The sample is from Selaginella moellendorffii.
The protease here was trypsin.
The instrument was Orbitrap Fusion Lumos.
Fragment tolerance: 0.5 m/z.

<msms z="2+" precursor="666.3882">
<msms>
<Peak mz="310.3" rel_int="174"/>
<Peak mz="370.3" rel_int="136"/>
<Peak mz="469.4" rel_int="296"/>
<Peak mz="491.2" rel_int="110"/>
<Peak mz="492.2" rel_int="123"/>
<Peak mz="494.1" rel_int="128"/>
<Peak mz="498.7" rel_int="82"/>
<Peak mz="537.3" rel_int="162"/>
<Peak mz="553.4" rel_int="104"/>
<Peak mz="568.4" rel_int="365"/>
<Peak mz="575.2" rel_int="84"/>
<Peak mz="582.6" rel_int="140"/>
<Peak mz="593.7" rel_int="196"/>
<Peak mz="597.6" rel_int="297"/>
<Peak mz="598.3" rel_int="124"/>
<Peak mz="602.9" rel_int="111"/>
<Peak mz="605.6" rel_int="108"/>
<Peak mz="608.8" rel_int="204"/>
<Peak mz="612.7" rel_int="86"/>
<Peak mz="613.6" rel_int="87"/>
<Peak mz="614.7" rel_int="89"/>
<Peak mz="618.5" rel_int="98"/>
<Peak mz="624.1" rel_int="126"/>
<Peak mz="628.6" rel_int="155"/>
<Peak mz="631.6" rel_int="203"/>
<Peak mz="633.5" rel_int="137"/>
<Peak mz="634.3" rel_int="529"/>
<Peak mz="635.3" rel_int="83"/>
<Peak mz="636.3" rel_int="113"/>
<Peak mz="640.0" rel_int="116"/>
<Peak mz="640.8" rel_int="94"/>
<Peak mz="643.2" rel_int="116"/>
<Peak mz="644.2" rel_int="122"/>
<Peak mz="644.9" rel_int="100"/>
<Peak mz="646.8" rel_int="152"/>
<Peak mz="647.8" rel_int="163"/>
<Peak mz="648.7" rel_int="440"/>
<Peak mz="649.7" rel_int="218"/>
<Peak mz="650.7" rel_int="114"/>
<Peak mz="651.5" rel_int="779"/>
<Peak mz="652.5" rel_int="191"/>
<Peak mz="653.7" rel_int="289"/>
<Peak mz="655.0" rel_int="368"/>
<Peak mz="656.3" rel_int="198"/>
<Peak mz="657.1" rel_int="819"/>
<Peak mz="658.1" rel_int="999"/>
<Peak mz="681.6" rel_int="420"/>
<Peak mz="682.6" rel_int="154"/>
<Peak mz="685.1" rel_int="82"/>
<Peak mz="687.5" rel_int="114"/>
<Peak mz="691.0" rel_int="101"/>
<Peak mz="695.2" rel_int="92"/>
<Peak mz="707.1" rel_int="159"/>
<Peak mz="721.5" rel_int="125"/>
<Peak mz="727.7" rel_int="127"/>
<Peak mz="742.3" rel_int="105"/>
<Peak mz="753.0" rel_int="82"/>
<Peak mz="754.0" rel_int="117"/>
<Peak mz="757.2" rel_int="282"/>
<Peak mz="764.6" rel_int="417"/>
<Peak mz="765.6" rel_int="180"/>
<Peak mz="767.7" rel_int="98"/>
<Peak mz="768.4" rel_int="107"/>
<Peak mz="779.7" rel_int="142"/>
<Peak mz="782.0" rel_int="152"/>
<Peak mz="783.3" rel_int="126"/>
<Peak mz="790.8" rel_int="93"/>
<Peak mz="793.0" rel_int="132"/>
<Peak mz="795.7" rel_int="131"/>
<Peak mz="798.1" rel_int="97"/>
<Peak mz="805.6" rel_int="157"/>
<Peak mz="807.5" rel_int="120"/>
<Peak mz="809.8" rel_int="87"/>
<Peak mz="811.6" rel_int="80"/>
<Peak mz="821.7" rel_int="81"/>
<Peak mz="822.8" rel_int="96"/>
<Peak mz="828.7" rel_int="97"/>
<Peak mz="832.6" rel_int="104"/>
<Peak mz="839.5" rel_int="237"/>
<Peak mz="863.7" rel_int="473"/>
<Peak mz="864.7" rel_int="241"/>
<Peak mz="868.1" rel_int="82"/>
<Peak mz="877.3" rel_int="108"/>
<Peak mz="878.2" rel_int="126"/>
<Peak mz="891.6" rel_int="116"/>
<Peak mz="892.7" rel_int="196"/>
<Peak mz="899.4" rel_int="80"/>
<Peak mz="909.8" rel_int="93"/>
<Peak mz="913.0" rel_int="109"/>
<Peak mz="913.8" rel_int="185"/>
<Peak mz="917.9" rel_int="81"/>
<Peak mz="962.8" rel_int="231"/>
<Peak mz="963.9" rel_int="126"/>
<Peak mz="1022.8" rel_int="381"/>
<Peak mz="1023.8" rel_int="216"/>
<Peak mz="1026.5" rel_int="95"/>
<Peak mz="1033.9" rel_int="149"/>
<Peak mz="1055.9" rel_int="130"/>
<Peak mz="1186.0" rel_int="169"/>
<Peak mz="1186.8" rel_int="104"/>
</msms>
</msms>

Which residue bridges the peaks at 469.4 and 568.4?
The gap comes to 99.0. The residue that fits is valine (V), residue mass 99.1.

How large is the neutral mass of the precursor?
1330.762 Da, obtained as 2 × (m/z − 1.00728).

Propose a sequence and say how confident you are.
GAVAAVVLNNLYK (almost certain)

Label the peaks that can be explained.
657.1 parent-H2O^2, 651.5 y5, 863.7 y7, 681.6 b8, 764.6 y6, 1022.8 b11, 568.4 b7, 469.4 b6, 864.7 y7 iso1, 962.8 y8, 1023.8 b11 iso1, 652.5 y5 iso1, 765.6 y6 iso1, 310.3 y2, 682.6 b8 iso1, 1033.9 y9, 633.5 y5-H2O, 370.3 b5, 963.9 y8 iso1

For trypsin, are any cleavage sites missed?
It has none.

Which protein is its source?
DNA topoisomerase (ATP-hydrolyzing) (SELMODRAFT_111960, D8S9B4), residues 337 to 349; the same sequence is also encoded elsewhere (other genes: 1).

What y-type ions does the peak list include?
y2, y5, y6, y7, y8 and y9.

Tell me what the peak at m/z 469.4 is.
The signal at m/z 469.4 is annotated b6: the first 6 residues (GAVAAV), charge 1+.